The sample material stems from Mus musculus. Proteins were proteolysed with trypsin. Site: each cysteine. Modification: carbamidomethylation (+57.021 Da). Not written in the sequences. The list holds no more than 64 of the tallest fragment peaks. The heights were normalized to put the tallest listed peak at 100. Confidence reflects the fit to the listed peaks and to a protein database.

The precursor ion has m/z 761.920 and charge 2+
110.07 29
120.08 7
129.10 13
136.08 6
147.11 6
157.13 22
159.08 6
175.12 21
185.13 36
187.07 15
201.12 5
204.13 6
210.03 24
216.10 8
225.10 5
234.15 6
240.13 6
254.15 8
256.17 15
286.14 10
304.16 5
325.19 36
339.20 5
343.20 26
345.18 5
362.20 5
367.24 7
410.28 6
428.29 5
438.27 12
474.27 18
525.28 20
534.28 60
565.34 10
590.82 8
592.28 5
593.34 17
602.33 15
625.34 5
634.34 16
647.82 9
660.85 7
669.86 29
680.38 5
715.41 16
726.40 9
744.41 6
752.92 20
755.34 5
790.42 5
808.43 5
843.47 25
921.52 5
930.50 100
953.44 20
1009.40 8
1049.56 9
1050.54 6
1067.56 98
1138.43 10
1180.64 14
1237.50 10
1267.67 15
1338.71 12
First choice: ALASIHSQLQGLER
Confidence: 0.99
Chemical formula: C65H111N21O21
Cleavages seen: 12 of 13
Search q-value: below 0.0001
Assignments: 175.12 -> y1 | 304.16 -> y2 | 474.27 -> y4 | 602.33 -> y5 | 715.41 -> y6 | 843.47 -> y7 | 930.50 -> y8 | 1067.56 -> y9 | 534.28 -> y9²⁺ | 1180.64 -> y10 | 590.82 -> y10²⁺ | 1267.67 -> y11 | 634.34 -> y11²⁺ | 1338.71 -> y12 | 669.86 -> y12²⁺ | 726.40 -> y13²⁺ | 185.13 -> b2 | 256.17 -> b3 | 343.20 -> b4 | 593.34 -> b6 | 680.38 -> b7 | 808.43 -> b8 | 921.52 -> b9 | 525.28 -> y9-H2O²⁺ | 625.34 -> y11-H2O²⁺ | 660.85 -> y12-H2O²⁺ | 325.19 -> b4-H2O | 438.27 -> b5-H2O | 790.42 -> b8-H2O | 157.13 -> a2 | 565.34 -> a6 | 752.92 -> precursor-H2O²⁺ | 159.08 -> AS internal | 201.12 -> SI internal | 216.10 -> SQ internal | 225.10 -> HS internal | 110.07 -> immonium H